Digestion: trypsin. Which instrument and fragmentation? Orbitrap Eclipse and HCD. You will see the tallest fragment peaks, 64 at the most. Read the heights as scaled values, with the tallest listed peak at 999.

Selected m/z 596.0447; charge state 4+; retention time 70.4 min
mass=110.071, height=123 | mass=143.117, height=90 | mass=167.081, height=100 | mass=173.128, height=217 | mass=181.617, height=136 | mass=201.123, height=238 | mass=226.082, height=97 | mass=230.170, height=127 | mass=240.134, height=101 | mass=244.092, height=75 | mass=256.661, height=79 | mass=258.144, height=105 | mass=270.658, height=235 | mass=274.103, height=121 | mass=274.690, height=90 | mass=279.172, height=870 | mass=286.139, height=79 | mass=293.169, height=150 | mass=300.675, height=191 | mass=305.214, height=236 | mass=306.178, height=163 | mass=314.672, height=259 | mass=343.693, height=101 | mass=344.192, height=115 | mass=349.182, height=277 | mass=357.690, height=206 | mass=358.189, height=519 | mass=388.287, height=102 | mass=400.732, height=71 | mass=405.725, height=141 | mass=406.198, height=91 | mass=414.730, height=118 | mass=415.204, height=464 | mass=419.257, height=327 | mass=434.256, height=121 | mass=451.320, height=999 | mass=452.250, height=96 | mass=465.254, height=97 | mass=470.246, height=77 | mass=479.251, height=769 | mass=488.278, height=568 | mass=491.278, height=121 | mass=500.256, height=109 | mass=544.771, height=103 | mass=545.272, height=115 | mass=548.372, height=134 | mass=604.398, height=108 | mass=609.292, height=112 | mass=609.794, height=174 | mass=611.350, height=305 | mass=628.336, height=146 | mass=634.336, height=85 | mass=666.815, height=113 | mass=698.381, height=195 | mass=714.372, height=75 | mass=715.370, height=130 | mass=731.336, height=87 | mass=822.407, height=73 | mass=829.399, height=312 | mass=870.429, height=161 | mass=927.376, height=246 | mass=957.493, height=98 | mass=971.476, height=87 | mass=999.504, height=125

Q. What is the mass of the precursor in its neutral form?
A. 2380.150 Da, from (m/z − 1.00728) × 4.

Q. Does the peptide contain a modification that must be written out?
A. The answer is yes: a TMTpro tag on the N-terminus, phosphorylation on S2, carbamidomethylation on C15 and a TMTpro tag on K16.

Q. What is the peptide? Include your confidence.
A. [TMTpro]-NS[Phospho]PEDLGLSLTGDSC[Carbamidomethyl]K[TMTpro]
Reliability: secure

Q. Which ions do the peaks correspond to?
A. y1 (451.320), b2-H3PO4 (488.278), b1 (419.257), b5-H3PO4 (829.399), y2 (611.350), b5 (927.376), whole tag (305.214), y3 (698.381), y2(2+) (306.178), y5 (870.429), b7-H3PO4 (999.504), int(TGD) (274.103), int(GLS) (258.144), int(GLS-H2O) (240.134), y6 (971.476), int(DLG) (286.139), b4-H3PO4 (714.372)

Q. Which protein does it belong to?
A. TP53-binding protein 1 (TP53BP1, Q12888), residues 499 to 514.

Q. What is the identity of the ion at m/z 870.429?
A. For m/z 870.429, the assignment is y5: the last 5 residues (GDSCK), charge 1+.